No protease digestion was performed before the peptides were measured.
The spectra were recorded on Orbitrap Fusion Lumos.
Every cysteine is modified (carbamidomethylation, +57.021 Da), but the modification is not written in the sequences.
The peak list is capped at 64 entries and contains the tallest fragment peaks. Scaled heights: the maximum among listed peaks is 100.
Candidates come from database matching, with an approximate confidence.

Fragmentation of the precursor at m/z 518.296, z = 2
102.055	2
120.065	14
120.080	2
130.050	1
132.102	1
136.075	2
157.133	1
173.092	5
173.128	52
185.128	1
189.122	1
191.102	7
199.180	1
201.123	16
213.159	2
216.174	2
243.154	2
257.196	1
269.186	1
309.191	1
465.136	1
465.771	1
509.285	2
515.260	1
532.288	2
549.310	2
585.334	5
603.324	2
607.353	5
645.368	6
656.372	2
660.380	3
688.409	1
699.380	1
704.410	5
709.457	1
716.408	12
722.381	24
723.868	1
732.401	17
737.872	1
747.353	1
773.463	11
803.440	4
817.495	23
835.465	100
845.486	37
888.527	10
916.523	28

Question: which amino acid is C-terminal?
Threonine [T].

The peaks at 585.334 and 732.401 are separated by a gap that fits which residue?
Measured gap 147.067 versus residue mass 147.068: a match to phenylalanine (F).

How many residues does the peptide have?
9 residues long.

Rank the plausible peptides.
SLLDRFLAT 99%

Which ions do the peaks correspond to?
[(102.055, "y1-H2O"), (120.065, "y1"), (120.080, "immonium F"), (157.133, "int(LA-CO)"), (173.092, "y2-H2O"), (173.128, "a2"), (185.128, "int(LA)"), (191.102, "y2"), (201.123, "b2"), (465.771, "y8-H2O 2+"), (509.285, "prec-H2O 2+"), (532.288, "int(LDRF)"), (585.334, "b5"), (607.353, "y5"), (704.410, "a6"), (722.381, "y6"), (732.401, "b6"), (817.495, "a7"), (835.465, "y7"), (845.486, "b7"), (888.527, "a8"), (916.523, "b8")]